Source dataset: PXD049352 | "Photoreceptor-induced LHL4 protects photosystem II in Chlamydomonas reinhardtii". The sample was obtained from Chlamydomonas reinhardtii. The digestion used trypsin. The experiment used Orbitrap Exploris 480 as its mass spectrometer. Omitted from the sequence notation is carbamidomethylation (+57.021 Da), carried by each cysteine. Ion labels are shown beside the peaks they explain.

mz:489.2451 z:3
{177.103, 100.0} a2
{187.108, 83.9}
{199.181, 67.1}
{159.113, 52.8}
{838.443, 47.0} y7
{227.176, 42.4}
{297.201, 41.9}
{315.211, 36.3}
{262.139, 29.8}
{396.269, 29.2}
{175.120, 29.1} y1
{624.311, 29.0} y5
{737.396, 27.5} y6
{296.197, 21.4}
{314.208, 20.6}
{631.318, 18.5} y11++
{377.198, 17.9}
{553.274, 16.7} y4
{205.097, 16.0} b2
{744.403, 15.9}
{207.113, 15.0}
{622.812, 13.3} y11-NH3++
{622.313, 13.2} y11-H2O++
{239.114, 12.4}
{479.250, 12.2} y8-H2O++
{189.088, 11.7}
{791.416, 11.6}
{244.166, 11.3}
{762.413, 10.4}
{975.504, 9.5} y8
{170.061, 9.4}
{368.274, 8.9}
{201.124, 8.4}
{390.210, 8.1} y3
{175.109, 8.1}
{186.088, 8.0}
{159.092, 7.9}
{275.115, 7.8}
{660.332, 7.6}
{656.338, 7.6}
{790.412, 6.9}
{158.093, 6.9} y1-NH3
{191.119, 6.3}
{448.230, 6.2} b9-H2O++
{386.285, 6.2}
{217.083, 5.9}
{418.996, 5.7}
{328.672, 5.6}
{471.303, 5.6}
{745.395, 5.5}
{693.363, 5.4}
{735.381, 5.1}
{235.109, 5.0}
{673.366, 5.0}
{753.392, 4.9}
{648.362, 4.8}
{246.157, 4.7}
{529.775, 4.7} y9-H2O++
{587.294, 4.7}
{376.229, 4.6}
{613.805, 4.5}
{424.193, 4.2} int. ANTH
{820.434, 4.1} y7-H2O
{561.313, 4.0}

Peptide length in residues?
The peptide has 13 residues.

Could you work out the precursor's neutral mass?
1464.713 Da, i.e. (m/z − 1.00728) × 3.

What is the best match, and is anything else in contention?
GFANTHTLAYQSR (almost certain)

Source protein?
Ferrochelatase (CHLRE_07g339750v5, A0A2K3DKI3), residues 315 to 327.

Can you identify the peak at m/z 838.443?
Ion: y7. m/z: 838.443. Corresponds to the last 7 residues (TLAYQSR), charge 1+.

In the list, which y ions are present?
y1, y3, y4, y5, y6, y7, y8 and y11.

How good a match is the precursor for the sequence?
By calculation the m/z is 489.2443, which means an error of +1.7 ppm.